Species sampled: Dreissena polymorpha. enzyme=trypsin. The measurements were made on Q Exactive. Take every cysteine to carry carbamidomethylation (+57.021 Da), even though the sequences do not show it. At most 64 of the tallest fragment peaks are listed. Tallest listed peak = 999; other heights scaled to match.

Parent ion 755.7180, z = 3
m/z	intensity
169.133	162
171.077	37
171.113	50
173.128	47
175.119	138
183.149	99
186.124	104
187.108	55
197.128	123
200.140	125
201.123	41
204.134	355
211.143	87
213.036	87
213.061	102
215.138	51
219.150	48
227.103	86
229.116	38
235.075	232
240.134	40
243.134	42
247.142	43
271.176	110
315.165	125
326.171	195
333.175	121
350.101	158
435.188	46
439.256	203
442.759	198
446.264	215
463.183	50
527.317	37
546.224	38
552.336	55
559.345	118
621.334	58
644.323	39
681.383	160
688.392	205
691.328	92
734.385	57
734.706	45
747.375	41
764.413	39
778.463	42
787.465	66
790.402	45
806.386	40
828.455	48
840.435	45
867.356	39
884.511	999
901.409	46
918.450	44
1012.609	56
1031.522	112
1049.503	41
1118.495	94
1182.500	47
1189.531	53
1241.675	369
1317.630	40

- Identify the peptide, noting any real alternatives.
  M(ox)SDIM(ox)KESLDAKPVEILEGK
ID confidence: firm

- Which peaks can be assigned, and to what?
    169.133 internal PV-CO
  171.077 b2-CH4SO+
  173.128 internal SL-CO
  186.124 y2-H2O+
  187.108 y2-NH3+
  197.128 internal PV
  200.140 internal AK
  201.123 internal SL
  204.134 y2+
  215.138 internal EI-CO
  229.116 internal DI
  235.075 b2+
  243.134 internal EI
  271.176 y5-H2O++
  315.165 y3-H2O+
  326.171 internal PVE
  333.175 y3+
  350.101 b3+
  435.188 a4+
  439.256 internal PVEI
  442.759 y8++
  446.264 y4+
  463.183 b4+
  546.224 b5-CH4SO+
  552.336 internal PVEIL
  559.345 y5+
  681.383 internal PVEILE
  688.392 y6+
  691.328 b12++
  734.385 parent-CH4SO+++
  764.413 y14++
  787.465 y7+
  828.455 y15++
  867.356 b7+
  884.511 y8+
  1012.609 y9+
  1031.522 b18++
  1182.500 b10+
  1317.630 b12-CH4SO+

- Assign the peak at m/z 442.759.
  Assignment for m/z 442.759: y8++, i.e. the last 8 residues (PVEILEGK), charge 2+.

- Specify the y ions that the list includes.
  y2, y3, y4, y5, y6, y7, y8, y9, y14 and y15.

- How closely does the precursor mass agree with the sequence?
  The deviation from the calculated m/z of 755.7166 is +1.8 ppm.

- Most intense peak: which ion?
  The signal at m/z 884.511 corresponds to y8+, namely the last 8 residues (PVEILEGK), charge 1+.